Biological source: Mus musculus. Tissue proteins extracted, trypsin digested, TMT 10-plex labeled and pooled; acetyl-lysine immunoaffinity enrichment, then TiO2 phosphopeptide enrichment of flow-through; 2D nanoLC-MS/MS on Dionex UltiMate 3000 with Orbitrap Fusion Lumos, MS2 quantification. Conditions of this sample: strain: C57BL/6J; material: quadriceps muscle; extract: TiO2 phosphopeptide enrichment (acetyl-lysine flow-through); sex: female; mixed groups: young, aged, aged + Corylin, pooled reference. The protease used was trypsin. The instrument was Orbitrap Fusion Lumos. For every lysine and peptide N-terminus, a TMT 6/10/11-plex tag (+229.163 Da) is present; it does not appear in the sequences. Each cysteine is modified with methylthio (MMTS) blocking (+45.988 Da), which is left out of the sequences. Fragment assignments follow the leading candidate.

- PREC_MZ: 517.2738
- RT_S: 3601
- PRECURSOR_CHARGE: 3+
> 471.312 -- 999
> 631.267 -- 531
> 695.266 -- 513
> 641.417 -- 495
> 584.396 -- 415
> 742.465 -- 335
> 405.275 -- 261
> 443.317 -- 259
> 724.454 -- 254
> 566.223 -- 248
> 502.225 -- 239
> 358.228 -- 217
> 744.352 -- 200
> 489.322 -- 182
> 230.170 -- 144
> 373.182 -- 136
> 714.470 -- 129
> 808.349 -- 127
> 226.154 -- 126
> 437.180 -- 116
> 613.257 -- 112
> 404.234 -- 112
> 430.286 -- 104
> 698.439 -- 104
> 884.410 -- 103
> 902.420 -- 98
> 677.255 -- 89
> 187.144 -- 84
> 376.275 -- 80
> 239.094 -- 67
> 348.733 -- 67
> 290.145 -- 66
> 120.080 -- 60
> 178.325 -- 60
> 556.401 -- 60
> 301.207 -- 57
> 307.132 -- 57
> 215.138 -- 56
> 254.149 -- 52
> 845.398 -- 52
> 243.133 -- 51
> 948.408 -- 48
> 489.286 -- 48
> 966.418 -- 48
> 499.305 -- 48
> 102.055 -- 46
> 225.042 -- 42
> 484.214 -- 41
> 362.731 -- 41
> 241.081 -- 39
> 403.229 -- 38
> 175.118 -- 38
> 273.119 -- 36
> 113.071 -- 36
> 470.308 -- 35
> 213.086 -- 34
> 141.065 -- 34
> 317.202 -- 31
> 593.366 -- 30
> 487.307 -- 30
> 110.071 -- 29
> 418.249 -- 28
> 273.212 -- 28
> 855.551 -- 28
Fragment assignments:
290.15: y2
437.18: y3
566.22: y4
695.27: y5
808.35: y6
966.42: y8
301.21: b1
358.23: b2
471.31: b3
584.40: b4
641.42: b5
742.47: b6
855.55: b7
273.12: y2-NH3
373.18: y3-CH4SO
502.23: y4-CH4SO
631.27: y5-CH4SO
677.26: y5-H2O
744.35: y6-CH4SO
845.40: y7-CH4SO
902.42: y8-CH4SO
948.41: y8-H2O
724.45: b6-H2O
273.21: a1
443.32: a3
556.40: a4
714.47: a6
187.14: TL-CO internal
215.14: TL internal
243.13: LE internal
102.06: imm(E)
230.17: tag ion
Best candidate: AGLLGTLEEM(+15.99)RD
ID confidence: secure
Matched intensity: 74%; Backbone bonds with an ion: 10 of 11; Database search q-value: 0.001; Precursor neutral mass: 1548.800 Da; Stretches of unproven order: R11-D12